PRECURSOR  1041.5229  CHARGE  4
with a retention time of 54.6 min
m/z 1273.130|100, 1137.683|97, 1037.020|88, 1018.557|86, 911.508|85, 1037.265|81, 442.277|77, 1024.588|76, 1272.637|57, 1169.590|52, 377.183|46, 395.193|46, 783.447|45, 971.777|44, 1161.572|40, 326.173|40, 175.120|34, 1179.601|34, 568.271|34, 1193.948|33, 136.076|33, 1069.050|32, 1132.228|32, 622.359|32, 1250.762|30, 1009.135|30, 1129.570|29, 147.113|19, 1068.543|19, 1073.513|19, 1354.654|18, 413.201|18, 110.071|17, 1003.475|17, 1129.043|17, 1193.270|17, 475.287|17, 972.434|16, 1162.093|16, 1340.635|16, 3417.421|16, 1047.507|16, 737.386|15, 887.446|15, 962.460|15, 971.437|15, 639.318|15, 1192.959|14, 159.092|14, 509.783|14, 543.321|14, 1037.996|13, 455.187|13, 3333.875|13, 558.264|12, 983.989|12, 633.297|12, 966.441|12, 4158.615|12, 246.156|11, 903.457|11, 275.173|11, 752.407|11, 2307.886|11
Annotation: {"175.12": "y1", "442.28": "y4", "783.45": "y7", "911.51": "y8", "1024.59": "y9", "1137.68": "y10", "1250.76": "y11", "1068.54": "y19²⁺", "1161.57": "y20²⁺", "971.78": "b25³⁺", "639.32": "b5-NH3", "1037.02": "precursor-H2O⁴⁺", "1037.27": "precursor-NH3⁴⁺", "110.07": "imm H", "159.09": "imm W", "1069.05": "y19²⁺ isotope"}
Top candidate: (+42.01)-MIQQIKETGANLAIC(+57.02)QWGFDDEANHLLLQNNLPAVR
Confidence in the match: 90%
Modifications: acetylation on the N-terminus and carbamidomethylation on C15 | Theoretical neutral mass: 4162.0728 Da | Cleavages seen: 9 of 35 | Precursor neutral mass: 4162.062 Da

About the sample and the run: Organism of origin: Homo sapiens. The experiment used HCD for fragmentation.